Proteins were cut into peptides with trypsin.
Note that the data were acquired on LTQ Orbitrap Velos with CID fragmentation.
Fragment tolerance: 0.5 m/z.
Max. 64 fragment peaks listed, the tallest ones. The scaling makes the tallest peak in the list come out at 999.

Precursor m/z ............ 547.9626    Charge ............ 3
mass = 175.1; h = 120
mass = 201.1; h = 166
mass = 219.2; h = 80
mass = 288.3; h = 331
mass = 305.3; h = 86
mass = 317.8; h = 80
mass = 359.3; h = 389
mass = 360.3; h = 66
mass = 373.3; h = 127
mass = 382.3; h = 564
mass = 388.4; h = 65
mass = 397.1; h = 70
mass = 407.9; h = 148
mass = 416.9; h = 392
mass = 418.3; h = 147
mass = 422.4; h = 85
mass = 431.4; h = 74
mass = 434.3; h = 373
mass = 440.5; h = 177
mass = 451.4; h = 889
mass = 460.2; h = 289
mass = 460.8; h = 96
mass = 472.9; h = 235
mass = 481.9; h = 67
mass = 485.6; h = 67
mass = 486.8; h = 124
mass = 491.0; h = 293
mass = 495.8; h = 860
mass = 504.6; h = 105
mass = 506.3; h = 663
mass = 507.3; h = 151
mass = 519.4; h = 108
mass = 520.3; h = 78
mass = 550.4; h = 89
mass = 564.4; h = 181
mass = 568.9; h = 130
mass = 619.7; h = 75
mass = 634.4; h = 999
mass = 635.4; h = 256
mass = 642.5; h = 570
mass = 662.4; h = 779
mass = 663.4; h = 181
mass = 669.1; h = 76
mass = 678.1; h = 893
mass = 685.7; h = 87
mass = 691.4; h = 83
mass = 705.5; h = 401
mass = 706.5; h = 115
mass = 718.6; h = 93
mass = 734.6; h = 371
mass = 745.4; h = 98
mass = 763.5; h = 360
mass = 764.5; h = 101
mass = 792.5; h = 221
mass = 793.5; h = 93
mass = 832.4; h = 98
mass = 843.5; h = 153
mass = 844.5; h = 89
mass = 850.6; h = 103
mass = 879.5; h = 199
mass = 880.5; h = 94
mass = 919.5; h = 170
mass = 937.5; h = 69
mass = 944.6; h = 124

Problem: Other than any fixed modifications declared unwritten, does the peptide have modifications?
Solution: Yes. Modification list: an iTRAQ 8-plex tag on the N-terminus.

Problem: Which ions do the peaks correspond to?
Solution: y1 175.1; y2 288.3; y5^2 317.8; y3 359.3; y3+i 360.3; y7^2 397.1; y8-H2O^2 431.4; b1 434.3; y8^2 440.5; y9-H2O^2 481.9; y9^2 491.0; b7-H2O^2 495.8; y4 506.3; y4+i 507.3; b8^2 568.9; y5 634.4; y5+i 635.4; b9^2 642.5; b3 662.4; b3+i 663.4; b10-H2O^2 669.1; b10^2 678.1; y6 705.5; y6+i 706.5; b11^2 734.6; b4-H2O 745.4; b4 763.5; b4+i 764.5; y7 792.5; y7+i 793.5; b5 850.6; y8 879.5; y8+i 880.5; b6-H2O 919.5; b6 937.5

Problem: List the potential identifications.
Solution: [iTRAQ8plex]-EDITSSAQFALR 99%

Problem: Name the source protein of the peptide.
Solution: Zinc finger RNA-binding protein (Zfr, Q562A2, Rattus norvegicus), residues 1007 to 1018.

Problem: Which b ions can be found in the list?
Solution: b1, b3, b4, b5, b6, b8, b9, b10 and b11.

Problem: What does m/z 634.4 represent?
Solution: The identity of the m/z 634.4 peak is y5: the last 5 residues (QFALR), charge 1+.